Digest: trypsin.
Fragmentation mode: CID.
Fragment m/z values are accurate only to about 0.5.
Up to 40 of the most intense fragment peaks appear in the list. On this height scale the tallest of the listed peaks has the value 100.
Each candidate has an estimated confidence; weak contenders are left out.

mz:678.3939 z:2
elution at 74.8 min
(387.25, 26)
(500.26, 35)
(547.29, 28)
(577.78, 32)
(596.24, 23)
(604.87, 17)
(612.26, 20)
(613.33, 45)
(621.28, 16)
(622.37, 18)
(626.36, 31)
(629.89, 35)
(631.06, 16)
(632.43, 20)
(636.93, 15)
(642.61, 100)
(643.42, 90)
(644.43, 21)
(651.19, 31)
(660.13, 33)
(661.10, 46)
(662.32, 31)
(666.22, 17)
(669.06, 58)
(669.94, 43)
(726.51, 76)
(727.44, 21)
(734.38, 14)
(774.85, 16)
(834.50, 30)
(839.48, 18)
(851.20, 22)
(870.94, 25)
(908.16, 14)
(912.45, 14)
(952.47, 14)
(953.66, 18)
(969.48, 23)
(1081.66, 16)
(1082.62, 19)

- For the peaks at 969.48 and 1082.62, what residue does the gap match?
  Taking the difference yields 113.14, in agreement with leucine or isoleucine (L/I), residue mass 113.08.

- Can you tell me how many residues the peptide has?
  11 residues.

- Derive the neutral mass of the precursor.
  1354.773 Da. Working: subtract the proton mass 1.00728 from the m/z, then multiply by 2.

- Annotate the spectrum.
  387.25 y3 +LVR, 500.26 y4 +L, 613.33 y5 +L, 726.51 y6 +L, 839.48 y7 +I, 953.66 y8 +N, 1081.66 y9 +Q, 969.48 b8, 1082.62 b9 +L, 612.26 b5-H2O, 952.47 b8-NH3, 669.06 parent-H2O^2+, 727.44 y6 M+1

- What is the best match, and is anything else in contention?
  C[Carbamidomethyl]NQNILLLLVR (confidence 99%)

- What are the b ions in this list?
  b8 and b9.